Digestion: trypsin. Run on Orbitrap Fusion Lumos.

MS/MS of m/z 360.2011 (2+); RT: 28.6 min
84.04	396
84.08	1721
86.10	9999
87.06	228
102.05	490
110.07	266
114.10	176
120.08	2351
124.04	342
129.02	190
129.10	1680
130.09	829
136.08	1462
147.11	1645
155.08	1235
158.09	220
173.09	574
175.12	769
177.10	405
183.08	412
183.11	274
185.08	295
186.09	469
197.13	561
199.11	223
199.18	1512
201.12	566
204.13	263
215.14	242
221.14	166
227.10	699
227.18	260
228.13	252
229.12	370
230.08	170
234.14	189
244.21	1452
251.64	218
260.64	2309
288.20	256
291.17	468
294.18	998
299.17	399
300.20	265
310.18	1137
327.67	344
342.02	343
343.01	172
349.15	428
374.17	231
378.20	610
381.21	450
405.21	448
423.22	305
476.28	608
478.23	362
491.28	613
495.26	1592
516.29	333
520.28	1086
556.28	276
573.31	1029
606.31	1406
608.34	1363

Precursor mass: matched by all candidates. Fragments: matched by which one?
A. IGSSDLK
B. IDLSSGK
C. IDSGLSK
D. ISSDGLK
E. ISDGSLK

It's B: IDLSSGK. Number of matched b and y ions: 2 for A, 7 for B, 4 for C, 3 for D and 3 for E.

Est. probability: 99%
Ions assigned:
147.11	y1
204.13	y2
291.17	y3
378.20	y4
491.28	y5
606.31	y6
229.12	b2
129.10	y1-H2O
130.09	y1-NH3
201.12	a2
84.08	K-NH3 immonium
86.10	L/I immonium